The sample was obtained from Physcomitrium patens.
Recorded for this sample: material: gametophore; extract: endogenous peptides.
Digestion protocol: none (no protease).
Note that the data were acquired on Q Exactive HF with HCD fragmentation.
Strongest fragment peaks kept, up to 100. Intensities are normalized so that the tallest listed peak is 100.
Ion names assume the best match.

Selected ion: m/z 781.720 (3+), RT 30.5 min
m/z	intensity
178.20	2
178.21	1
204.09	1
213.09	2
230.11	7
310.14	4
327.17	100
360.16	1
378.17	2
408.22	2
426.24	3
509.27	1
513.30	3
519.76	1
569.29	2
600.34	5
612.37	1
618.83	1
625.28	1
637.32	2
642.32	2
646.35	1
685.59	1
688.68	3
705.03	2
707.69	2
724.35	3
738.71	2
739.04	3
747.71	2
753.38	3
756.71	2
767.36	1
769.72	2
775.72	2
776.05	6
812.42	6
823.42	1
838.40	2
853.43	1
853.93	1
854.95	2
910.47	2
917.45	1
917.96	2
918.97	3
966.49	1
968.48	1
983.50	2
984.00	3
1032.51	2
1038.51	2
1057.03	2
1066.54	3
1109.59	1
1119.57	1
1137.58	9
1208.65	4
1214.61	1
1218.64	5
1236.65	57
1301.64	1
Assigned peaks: 213.09 b2-18; 360.16 b3-18; 378.17 b3; 408.22 y4; 509.27 y5; 625.28 b11^2+; 705.03 y19^3+; 738.71 y20^3+; 739.04 y20^3+ iso1; 753.38 b13^2+; 767.36 y7; 775.72 prec-18^3+; 776.05 prec-17^3+; 838.40 y8; 853.43 b15^2+; 853.93 b15^2+ iso1; 854.95 y16^2+; 910.47 y17-17^2+; 917.96 b16^2+; 918.97 y17^2+; 966.49 y9; 968.48 b17^2+; 983.50 y18^2+; 984.00 y18^2+ iso1; 1032.51 b18^2+; 1057.03 y19^2+
Candidates: {"(ac)-STFEQTKEQAGKKAEETKGFG": "fairly confident, 90%"}
Molecular formula: C101H159N27O37; Theoretical neutral mass: 2342.1390 Da; Cleavages seen: 13 of 20; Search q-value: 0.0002; Source protein: Uncharacterized protein (LOC112280824, A9TMN8); Protein positions: 2-22
Likely co-fragmented peptide: VADKVSPDPEVVPPN, 2+, precursor 781.91. Ions: 230.11 y2; 327.17 y3; 426.24 y4; 513.30 b5; 600.34 b6; 812.42 b8; 1038.51 b10; 1137.58 b11; 1236.65 b12